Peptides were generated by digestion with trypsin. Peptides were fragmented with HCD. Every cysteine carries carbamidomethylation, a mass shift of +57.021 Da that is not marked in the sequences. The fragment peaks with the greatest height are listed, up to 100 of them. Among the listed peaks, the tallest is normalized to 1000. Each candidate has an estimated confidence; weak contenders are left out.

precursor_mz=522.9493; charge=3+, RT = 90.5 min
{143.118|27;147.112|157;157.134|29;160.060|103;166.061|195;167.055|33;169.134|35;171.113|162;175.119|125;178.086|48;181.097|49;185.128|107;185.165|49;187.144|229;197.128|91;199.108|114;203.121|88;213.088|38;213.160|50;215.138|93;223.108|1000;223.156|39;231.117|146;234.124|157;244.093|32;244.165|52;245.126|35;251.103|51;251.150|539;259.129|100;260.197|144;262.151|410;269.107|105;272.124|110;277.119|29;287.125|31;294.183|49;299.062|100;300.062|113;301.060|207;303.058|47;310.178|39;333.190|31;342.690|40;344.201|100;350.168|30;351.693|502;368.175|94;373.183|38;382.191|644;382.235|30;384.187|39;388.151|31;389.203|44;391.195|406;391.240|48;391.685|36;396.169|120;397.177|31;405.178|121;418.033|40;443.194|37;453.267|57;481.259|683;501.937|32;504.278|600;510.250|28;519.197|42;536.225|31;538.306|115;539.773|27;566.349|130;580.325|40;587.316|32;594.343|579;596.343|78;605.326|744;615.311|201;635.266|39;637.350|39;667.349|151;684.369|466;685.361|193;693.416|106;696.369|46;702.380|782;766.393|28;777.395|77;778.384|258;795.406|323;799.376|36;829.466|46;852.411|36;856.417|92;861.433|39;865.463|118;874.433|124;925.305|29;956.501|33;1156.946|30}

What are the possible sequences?
IHMVIVGDPTIESR (0.99)

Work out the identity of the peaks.
171.11: PT-28 internal
175.12: y1
181.10: PT-18 internal
185.17: VI-28 internal
187.14: TI-28 internal
197.13: TI-18 internal
199.11: PT internal
203.12: MV-28 internal
213.09: DP internal
213.16: VI internal
215.14: TI internal
223.16: a2
231.12: MV internal
245.13: y2-17
251.15: b2
262.15: y2
269.11: HM internal
272.12: VGD internal
342.69: y6-18^2
344.20: MVI internal
351.69: y6^2
368.18: HMV internal
373.18: y3-18
382.19: b3
391.20: y3
453.27: a4
481.26: b4
504.28: y4
566.35: a5
587.32: y5-18
594.34: b5
605.33: y5
684.37: y6-18
693.42: b6
702.38: y6
856.42: y8-18
865.46: b8
874.43: y8

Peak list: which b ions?
b2, b3, b4, b5, b6 and b8.

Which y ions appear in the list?
y1, y2, y3, y4, y5, y6 and y8.